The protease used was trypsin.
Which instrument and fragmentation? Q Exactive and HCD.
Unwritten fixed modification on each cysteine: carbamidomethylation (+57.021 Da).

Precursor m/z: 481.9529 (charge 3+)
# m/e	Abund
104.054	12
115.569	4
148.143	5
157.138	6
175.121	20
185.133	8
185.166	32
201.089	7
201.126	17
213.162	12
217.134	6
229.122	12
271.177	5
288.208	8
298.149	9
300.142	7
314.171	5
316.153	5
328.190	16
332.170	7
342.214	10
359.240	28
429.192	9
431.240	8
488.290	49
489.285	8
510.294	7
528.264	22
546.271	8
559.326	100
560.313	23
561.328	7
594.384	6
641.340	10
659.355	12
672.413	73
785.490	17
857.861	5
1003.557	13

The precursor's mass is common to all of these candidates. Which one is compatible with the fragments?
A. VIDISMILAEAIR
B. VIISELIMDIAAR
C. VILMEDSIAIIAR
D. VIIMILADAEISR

(A)

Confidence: 99%
Matched peaks:
  104.05 M immonium
  175.12 y1
  185.17 a2
  201.09 internal AE
  201.13 internal IS
  213.16 b2
  229.12 internal ID
  271.18 y2-NH3
  288.21 y2
  316.15 internal DIS
  328.19 b3
  332.17 internal ISM
  342.21 y3-NH3
  359.24 y3
  488.29 y4
  510.29 b5-H2O
  559.33 y5
  641.34 b6-H2O
  659.36 b6
  672.41 y6
  785.49 y7
  1003.56 y9